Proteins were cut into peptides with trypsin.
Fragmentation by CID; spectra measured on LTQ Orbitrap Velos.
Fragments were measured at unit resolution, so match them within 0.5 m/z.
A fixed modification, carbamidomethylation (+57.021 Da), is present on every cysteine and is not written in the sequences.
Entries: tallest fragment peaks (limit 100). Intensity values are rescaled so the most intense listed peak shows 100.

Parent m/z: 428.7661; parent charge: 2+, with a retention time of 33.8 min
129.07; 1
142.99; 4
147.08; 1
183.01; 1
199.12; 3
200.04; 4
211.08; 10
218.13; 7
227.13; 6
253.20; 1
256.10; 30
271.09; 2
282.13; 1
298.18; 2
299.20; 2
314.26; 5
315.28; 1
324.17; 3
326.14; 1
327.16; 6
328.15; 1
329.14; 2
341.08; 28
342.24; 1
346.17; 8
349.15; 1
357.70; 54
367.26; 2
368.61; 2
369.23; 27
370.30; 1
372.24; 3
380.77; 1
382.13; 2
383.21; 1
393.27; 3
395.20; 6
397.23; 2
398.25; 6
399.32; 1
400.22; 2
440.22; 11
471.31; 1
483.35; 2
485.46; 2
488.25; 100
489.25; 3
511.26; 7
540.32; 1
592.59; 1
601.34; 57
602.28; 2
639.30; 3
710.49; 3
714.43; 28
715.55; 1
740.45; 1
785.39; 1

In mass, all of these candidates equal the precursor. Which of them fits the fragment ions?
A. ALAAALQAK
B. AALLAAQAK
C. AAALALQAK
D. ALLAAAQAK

Best fit: B
The number of matched b and y ions is 12 for A, 16 for B, 13 for C and 12 for D.

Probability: 99%
Peak annotations: 218.13 y2; 346.17 y3; 488.25 y5; 601.34 y6; 714.43 y7; 357.70 y7++; 393.27 y8++; 142.99 b2; 256.10 b3; 369.23 b4; 440.22 b5; 511.26 b6; 639.30 b7; 710.49 b8; 200.04 y2-H2O; 400.22 y4-NH3; 370.30 b4 isotope; 489.25 y5 isotope; 602.28 y6 isotope; 715.55 y7 isotope